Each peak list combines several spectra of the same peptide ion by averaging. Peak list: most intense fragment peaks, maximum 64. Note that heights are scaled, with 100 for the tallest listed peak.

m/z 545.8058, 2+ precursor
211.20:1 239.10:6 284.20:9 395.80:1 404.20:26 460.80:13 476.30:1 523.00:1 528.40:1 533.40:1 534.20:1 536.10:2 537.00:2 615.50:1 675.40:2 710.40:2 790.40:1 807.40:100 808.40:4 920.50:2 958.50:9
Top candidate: GLIPPHFPVN [near certain, 99%]
Matched intensity: 89%; Cleavages seen: 4 of 9
Marked peaks: b3 284.20 | y7 2+ 404.20 | y8 2+ 460.80 | y4 476.30 | precursor-H2O 2+ 537.00 | y7 807.40 | y7 iso1 808.40 | y8 920.50 | b9 958.50

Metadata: The origin of the sample is Schizosaccharomyces pombe. Fragmentation type: CID. Expect fragment mass errors of up to 0.5 m/z.